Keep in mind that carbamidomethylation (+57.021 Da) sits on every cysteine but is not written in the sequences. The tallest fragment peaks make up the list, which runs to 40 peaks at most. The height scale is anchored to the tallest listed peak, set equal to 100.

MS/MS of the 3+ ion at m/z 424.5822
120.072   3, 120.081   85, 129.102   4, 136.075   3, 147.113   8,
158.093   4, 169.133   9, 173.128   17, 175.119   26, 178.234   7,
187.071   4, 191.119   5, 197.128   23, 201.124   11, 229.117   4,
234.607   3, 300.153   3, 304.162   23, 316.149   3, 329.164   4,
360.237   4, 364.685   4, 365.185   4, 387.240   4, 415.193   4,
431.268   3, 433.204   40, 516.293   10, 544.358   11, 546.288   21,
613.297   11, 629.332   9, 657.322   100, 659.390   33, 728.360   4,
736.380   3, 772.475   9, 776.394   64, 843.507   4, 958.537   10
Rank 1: LSIDALN[Deamidated]LAGKR
Conf.: very high
Alternative assignments: none
Mods: deamidation on N7; Calculated mass: 1270.7245 Da; Mass error: +0.2 ppm; Matched intensity: 22%; Bonds covered: 8 of 11; Neutral mass: 1270.725 Da; Order not shown by the fragments: L1-S2, L8-A9, G10-K11
Peak identities: 158.093 = y_1-17; 173.128 = a_2; 175.119 = y_1; 201.124 = b_2; 316.149 = SID internal; 360.237 = y_3; 544.358 = y_5; 659.390 = y_6; 772.475 = y_7; 843.507 = y_8; 958.537 = y_9

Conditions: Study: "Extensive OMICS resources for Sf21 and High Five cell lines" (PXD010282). The study's record names Spodoptera frugiperda and Trichoplusia ni. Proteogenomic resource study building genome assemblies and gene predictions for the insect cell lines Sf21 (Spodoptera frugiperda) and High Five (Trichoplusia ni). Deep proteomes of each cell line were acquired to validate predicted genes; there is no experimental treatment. Conditions of this sample: strain: High Five; material: cells; extract: tryptic peptides, high pH reversed-phase prefractionated; method: MaxQuant Andromeda peak list, HCD FTMS. Proteolysis: trypsin. Where isotope peaks gave a fragment's charge, it was converted to its singly charged m/z.